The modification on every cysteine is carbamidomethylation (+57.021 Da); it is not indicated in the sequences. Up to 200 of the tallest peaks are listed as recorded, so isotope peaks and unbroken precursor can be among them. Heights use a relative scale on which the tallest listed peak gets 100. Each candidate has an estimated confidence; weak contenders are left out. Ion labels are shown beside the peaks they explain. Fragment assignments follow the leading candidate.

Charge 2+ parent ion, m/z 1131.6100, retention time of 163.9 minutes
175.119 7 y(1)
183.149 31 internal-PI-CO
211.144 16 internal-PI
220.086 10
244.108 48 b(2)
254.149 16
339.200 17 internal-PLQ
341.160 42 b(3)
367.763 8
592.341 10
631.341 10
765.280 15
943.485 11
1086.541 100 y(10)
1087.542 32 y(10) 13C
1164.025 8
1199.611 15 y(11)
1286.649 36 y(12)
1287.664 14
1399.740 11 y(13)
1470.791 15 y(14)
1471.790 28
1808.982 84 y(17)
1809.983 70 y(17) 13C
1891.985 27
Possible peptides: {"GWPIPLQALSLPELSGALEDR": "90%"}
Elemental formula: C103H164N26O31 | Precursor mass error: -0.1 ppm | Matched intensity: 77% | Backbone bonds with an ion: 9 of 20 | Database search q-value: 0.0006 | Precursor neutral mass: 2261.205 Da

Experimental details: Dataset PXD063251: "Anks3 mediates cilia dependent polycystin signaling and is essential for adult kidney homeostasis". The material is from Mus musculus. Sample details: strain: Pkd1 flox/flox; Pax8rtTA; TetOCre; material: primary kidney cell culture; extract: anti-Anks3 immunoprecipitate, 75 kDa gel band. The enzyme used for digestion was trypsin. Acquisition was done on Q Exactive Plus.